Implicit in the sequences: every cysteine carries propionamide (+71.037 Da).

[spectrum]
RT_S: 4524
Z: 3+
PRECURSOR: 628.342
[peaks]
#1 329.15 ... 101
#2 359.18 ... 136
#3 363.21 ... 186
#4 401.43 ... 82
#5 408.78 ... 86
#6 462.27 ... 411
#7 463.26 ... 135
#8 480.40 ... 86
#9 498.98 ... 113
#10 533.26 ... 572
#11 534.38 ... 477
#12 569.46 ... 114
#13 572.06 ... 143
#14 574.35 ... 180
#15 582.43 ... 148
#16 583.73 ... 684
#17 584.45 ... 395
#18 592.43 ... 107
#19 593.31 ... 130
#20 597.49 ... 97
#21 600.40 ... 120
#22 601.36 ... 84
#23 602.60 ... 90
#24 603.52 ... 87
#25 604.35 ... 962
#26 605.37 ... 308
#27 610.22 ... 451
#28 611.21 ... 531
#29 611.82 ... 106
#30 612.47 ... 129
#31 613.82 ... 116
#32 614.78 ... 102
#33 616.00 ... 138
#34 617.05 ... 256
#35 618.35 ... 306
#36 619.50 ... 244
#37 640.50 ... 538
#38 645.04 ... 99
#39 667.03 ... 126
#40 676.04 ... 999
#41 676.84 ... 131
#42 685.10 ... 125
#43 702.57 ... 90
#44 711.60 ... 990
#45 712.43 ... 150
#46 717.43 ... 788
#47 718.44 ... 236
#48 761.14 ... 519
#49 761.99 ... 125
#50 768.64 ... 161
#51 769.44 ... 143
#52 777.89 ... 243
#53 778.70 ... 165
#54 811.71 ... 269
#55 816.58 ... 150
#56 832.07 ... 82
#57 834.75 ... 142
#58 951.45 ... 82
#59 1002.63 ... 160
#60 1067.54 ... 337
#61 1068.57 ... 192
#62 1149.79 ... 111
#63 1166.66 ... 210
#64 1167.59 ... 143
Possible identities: {"TNLPLNDIDAVLAAVTDK": 0.99}
Mods: none; Formula: C82H139N21O29; Theoretical neutral mass: 1882.0048 Da; Explained intensity: 63%; Order not shown by the fragments: T1-N2, P4-N6, D7-I8, D17-K18
Labelled peaks: 676.04 is b13++ | 711.60 is b14++ | 604.35 is y6 | 717.43 is y7 | 583.73 is b11++ | 533.26 is y5 | 640.50 is b12++ | 761.14 is b15++ | 462.27 is y4 | 1067.54 is b10 | 605.37 is y6 isotope | 811.71 is b16++ | 777.89 is y15++ | 718.44 is y7 isotope | 1166.66 is b11 | 1068.57 is b10 isotope | 363.21 is y3 | 1002.63 is y10 | 816.58 is y8 | 1167.59 is b11 isotope | 834.75 is y16++ | 616.00 is y12++ | 359.18 is y7++ | 463.26 is y4 isotope | 667.03 is b13-H2O++ | 498.98 is b9++ | 329.15 is b3 | 702.57 is b14-H2O++ | 408.78 is y8++

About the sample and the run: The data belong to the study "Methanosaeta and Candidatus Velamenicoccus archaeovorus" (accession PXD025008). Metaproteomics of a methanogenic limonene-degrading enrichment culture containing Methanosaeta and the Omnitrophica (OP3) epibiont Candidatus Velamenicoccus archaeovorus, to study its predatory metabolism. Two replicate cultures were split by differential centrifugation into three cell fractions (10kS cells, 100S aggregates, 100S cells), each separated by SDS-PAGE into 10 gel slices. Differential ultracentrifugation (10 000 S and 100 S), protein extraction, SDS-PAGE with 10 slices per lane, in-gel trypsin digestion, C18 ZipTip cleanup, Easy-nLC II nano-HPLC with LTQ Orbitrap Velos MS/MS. Sample details: run type: fraction series; organism: Methanosaeta and Candidatus Velamenicoccus archaeovorus (enrichment culture); material: cells; medium: methanogenic medium with limonene as carbon source; extract: 10 000 S pellet (10kS cells); fraction: gel slice 02. Proteolysis: trypsin. Spectra from LTQ Orbitrap Velos, fragmentation method CID. Fragment tolerance: 0.5 m/z.